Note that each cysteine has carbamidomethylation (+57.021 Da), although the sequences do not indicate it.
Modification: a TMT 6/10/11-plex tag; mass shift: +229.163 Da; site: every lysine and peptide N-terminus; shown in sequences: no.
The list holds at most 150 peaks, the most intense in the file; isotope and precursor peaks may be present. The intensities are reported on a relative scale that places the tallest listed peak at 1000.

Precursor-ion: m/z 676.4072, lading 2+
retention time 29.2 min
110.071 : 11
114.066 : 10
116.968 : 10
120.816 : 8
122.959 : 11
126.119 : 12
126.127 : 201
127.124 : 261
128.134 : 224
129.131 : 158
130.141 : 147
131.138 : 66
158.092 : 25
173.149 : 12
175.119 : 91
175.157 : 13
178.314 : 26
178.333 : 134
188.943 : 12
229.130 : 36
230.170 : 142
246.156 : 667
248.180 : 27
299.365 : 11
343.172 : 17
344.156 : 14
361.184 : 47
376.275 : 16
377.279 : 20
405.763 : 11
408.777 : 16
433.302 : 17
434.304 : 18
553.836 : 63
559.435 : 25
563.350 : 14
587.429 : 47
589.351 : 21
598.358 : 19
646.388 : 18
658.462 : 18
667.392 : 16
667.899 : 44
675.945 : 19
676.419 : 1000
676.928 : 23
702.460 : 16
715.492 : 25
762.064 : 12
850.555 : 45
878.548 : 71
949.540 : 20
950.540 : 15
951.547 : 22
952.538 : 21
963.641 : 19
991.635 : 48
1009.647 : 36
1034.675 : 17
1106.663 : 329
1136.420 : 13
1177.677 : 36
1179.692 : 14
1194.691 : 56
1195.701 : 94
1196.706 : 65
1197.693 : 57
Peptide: KAGYLN(+0.98)AR
Estimated probability: 99%
Precursor error: -2.0 ppm
Matched intensity: 60%
Bonds covered: 7 of 7
Protein: DCC-interacting protein 13-alpha (APPL1, Q9UKG1)
Location: 280-287
Taxon: Homo sapiens
Observed mass: 1350.800 Da
Ion assignments: 246.156 -> y2, 1106.663 -> b6, 127.124 -> reporter ion, 128.134 -> reporter ion, 126.127 -> reporter ion, 129.131 -> reporter ion, 130.141 -> reporter ion, 230.170 -> cleaved tag, 175.119 -> y1, 878.548 -> b4, 131.138 -> reporter ion, 553.836 -> b6++, 991.635 -> b5, 587.429 -> b1, 361.184 -> y3, 850.555 -> a4, 667.899 -> precursor-NH3++, 229.130 -> y2-NH3, 1177.677 -> b7, 559.435 -> a1, 715.492 -> b3, 158.092 -> y1-NH3, 589.351 -> b7++, 963.641 -> a5, 658.462 -> b2, 343.172 -> y3-H2O, 667.392 -> precursor-H2O++, 344.156 -> y3-NH3, 126.119 -> reporter ion

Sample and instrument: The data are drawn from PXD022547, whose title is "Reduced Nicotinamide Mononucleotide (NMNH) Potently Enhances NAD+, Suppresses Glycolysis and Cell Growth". The sample derives from Homo sapiens. Recorded for this sample: material: cultured cells. Proteolytic enzyme: trypsin. How were the spectra acquired? On Orbitrap Fusion Lumos, using HCD.